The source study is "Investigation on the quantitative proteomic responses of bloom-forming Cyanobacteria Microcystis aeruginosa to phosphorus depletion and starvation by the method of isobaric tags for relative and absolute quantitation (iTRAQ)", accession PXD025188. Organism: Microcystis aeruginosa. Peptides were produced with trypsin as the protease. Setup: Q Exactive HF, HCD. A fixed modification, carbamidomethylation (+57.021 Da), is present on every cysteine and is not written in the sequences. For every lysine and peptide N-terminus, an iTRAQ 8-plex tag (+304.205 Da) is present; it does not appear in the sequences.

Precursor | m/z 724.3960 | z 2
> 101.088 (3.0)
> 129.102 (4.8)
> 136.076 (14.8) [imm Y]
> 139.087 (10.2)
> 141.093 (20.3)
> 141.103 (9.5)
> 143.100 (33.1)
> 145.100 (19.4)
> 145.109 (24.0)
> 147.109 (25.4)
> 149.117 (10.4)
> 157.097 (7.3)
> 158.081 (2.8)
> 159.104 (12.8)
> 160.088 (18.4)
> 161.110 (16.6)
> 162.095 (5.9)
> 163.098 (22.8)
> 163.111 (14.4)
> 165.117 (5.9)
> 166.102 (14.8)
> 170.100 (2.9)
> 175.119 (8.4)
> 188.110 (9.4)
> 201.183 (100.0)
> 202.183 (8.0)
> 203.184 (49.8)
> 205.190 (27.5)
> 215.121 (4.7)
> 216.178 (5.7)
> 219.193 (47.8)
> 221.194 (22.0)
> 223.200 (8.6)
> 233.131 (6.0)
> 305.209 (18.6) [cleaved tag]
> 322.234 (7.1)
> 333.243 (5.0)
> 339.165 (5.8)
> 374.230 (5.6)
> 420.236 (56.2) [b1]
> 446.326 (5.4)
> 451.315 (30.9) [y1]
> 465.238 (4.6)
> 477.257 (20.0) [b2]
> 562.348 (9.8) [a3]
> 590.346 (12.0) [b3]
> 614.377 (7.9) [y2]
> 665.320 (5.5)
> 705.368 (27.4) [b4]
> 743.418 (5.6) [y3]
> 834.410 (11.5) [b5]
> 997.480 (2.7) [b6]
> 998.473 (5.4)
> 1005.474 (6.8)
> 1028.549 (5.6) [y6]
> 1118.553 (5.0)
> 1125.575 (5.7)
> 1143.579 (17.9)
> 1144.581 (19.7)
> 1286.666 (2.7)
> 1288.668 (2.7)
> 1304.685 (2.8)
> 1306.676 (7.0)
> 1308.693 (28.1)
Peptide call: DGIN[+0.9840]EYK
Confidence: 0.99
Runners-up: none found
Theoretical neutral mass: 1446.7816 Da
Precursor mass error: -2.9 ppm
Bonds covered: 6 of 6
Protein's organism: Microcystis aeruginosa
Observed mass: 1446.777 Da
Order taken from the database: none